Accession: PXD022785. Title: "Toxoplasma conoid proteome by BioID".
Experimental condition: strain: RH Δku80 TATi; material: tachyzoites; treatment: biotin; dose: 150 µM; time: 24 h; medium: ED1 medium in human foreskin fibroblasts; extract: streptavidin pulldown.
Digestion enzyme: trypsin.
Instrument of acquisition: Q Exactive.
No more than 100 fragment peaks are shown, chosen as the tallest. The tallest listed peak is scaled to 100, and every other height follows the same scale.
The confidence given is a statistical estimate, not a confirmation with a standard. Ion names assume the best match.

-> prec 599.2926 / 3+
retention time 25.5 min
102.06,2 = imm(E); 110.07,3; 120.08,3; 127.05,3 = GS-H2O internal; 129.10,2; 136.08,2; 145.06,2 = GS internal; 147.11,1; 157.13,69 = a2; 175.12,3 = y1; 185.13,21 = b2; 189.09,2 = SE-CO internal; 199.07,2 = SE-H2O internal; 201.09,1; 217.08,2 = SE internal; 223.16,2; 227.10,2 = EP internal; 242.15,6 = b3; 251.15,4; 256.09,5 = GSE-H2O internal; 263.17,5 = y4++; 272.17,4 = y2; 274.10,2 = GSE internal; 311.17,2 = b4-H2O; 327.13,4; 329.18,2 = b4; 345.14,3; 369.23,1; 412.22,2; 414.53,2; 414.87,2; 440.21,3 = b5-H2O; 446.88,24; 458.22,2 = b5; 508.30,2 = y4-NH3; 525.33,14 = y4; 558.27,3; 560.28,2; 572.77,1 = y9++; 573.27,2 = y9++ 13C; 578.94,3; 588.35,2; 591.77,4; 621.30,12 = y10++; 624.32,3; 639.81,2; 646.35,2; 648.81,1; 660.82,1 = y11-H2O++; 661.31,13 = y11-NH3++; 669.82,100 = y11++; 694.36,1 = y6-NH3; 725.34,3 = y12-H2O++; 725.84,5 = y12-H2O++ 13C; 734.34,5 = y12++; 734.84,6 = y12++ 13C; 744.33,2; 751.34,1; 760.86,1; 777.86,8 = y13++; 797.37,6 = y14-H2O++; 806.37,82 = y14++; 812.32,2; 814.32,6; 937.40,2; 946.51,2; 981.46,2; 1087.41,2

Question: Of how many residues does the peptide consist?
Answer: The peptide has 16 residues.

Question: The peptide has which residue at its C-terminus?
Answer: Residue: arginine (R).

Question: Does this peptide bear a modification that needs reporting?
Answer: Yes, this peptide carries carbamidomethylation on C8 and carbamidomethylation on C9.

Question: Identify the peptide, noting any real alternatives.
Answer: AIGSEPPC(cam)C(cam)LGEPRPR, 0.99

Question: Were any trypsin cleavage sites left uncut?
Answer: There are none.